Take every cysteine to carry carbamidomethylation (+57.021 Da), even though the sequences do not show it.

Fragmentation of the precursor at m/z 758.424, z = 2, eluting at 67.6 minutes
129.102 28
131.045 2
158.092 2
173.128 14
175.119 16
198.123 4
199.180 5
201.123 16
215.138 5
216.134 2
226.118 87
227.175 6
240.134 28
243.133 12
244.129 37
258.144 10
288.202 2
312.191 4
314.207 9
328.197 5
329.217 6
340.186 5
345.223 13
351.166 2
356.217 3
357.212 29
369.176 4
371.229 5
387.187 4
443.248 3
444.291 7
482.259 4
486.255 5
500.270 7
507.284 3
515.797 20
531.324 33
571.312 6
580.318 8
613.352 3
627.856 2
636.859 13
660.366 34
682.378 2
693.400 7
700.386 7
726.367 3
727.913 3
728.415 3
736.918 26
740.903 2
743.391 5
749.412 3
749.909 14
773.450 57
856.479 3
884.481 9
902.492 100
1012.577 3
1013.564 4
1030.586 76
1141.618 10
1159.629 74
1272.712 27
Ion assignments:
mz,ion
175.119,y1 +R
288.202,y2 +I
345.223,y3 +G
444.291,y4 +V
531.324,y5 +S
660.366,y6 +E
773.450,y7 +L
902.492,y8 +E
1030.586,y9 +K
515.797,y9^2+
1159.629,y10 +E
580.318,y10^2+
1272.712,y11 +L
636.859,y11^2+
693.400,y12^2+ +L
131.045,b1 +[+43.0058]-S
244.129,b2 +L
357.212,b3 +L
486.255,b4 +E
743.391,b6 +KE
856.479,b7 +L
158.092,y1-NH3
328.197,y3-NH3
884.481,y8-H2O
1012.577,y9-H2O
1013.564,y9-NH3
507.284,y9-NH3^2+
1141.618,y10-H2O
571.312,y10-H2O^2+
627.856,y11-H2O^2+
226.118,b2-H2O
726.367,b6-NH3
216.134,a2
329.217,a3
749.412,precursor-H2O^2+
749.909,precursor-NH3^2+
199.180,int(LL-CO)
215.138,int(LE-CO)
227.175,int(LL)
240.134,int(EK-H2O)
243.133,int(LE)
258.144,int(EK)
356.217,int(LLE)
369.176,int(EKE-H2O)
371.229,int(LEK)
387.187,int(EKE)
500.270,int(LEKE)
Ranked matches:
  [+43.0058]-SLLEKELESVGIR	0.99
Modified residues: carbamylation on the N-terminus
Molecular formula: C65H114N18O23
Monoisotopic mass: 1514.8304 Da
Intensity explained: 86%
Bonds covered: 12 of 12
Protein: Developmentally-regulated GTP-binding protein 2 (DRG2, P55039)
Location: 157-169
Stretches of unproven order: none

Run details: Sample origin: Homo sapiens. Experimental condition: clinical group: histologically normal; time: fetal; material: testis; extract: basic reversed-phase peptide fractionation; method: basic reversed-phase fractionation, LTQ Orbitrap Elite; fraction: 09. Protease: trypsin. The technique used to fragment the peptides was HCD.